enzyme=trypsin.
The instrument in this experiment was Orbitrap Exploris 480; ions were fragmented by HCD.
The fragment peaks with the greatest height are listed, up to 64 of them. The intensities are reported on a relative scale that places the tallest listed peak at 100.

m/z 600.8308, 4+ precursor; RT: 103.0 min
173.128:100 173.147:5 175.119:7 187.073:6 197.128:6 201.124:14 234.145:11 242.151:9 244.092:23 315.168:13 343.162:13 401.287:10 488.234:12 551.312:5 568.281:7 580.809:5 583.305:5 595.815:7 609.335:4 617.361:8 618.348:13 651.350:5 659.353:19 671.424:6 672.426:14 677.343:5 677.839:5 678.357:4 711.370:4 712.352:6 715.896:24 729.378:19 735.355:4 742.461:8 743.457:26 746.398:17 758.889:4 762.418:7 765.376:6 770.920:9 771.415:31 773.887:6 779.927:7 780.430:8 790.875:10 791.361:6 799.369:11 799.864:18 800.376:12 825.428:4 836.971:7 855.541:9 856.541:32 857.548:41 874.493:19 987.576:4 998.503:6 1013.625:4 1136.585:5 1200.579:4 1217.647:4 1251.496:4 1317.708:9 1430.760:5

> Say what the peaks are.
175.119 is y_1, 401.287 is y_3, 617.361 is y_5, 746.398 is y_6, 874.493 is y_7, 987.576 is y_8, 551.312 is y_9(2+), 1317.708 is y_11, 659.353 is y_11(2+), 1430.760 is y_12, 715.896 is y_12(2+), 779.927 is y_13(2+), 1136.585 is y_19(2+), 488.234 is b_4, 729.378 is b_6, 770.920 is y_13-H2O(2+), 771.415 is y_13-NH3(2+), 583.305 is b_5-H2O, 711.370 is b_6-H2O, 712.352 is b_6-NH3, 825.428 is b_7-NH3, 780.430 is y_13(2+)+i

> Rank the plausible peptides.
* KETELQLQLTDNLKETDLLR (0.99)
Probable second peptide in the scan: DAGVIAGLNVLR (2+), giving 187.073 is b_2, 244.092 is b_3, 343.162 is b_4, 742.461 is y_7, 855.541 is y_8